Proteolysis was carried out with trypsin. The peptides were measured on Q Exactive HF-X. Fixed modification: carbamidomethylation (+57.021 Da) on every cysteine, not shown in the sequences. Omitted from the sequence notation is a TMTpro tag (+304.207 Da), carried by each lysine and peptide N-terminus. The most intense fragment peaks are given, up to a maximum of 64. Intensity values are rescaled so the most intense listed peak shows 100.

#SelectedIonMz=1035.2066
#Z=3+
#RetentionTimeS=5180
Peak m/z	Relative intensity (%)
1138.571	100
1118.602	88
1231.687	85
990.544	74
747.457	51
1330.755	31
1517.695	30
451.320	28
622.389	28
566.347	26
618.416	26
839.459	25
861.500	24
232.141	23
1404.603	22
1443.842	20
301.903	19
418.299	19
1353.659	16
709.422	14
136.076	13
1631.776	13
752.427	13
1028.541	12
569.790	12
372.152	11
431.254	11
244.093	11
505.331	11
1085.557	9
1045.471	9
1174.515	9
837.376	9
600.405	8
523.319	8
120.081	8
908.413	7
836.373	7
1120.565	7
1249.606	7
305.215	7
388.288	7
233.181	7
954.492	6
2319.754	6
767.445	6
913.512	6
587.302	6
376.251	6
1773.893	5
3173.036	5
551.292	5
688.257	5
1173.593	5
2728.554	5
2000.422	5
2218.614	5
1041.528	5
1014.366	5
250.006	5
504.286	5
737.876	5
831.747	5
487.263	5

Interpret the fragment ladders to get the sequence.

Neutral precursor mass: 3102.598 Da, from m/z 1035.2066 at charge 3+.

The y ions, taken from the C-terminus, build up from water plus a proton (19.018):
y1 451.320: +432.302 = K(+304.21)
y2 566.347: +115.027 = D
y3 752.427: +186.080 = W
y4 839.459: +87.032 = S
y5 954.492: +115.033 = D
y6 1041.528: +87.036 = S
y7 1138.571: +97.043 = P
y9 1353.659: +215.088 = tentatively N + T, or Q + S, order unknown
Going from the last y ion to the whole peptide (MH+): 1749.95 = an unread stretch

Beginning at a proton (1.007), read the b ions from the N-terminus:
b1 418.299: +417.292 = L/I with the terminal +304.21
b2 505.331: +87.032 = S
b3 618.416: +113.085 = L/I
b4 747.457: +129.041 = E
b5 861.500: +114.043 = N
b6 990.544: +129.044 = E
b7 1118.602: +128.058 = Q
b8 1231.687: +113.085 = L/I
b9 1330.755: +99.068 = V
b10 1443.842: +113.087 = L/I

b 1443.842 plus y 1353.659 differs from the neutral mass plus two protons by 307.11 = tentatively C(+57.02) + F, order unknown

These steps get as far as LSLENEQLVL<307.11><215.088>PSDSWDK, leaving the gaps open. I and L are not distinguished.

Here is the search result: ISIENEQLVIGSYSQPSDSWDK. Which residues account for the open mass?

The gap of 307.11 is GSY, calculated 307.117.
The gap of 215.088 is SQ, calculated 215.091.
Its calculated mass is 3102.601 Da, and the precursor gives 3102.598.

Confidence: 99%
Peak labels:
1138.571: y_7
1118.602: b_7
1231.687: b_8
990.544: b_6
747.457: b_4
1330.755: b_9
451.320: y_1
566.347: y_2
618.416: b_3
839.459: y_4
861.500: b_5
1443.842: b_10
418.299: b_1
1353.659: y_9
136.076: imm Y
752.427: y_3
569.790: y_7^2
372.152: internal NEQ
244.093: internal EN
505.331: b_2
600.405: b_3-18
1120.565: y_7-18
1249.606: y_8-17
305.215: whole tag
954.492: y_5
688.257: internal PSDSWD
1041.528: y_6
Probable second peptide in the scan: AFVSGFDGSAGTAIITEEHAAMWTDGR [z=3] - y_2 232.141, b_2 523.319, b_3 622.389, b_4 709.422, y_7 836.373, b_6 913.512, b_7 1028.541, b_8 1085.557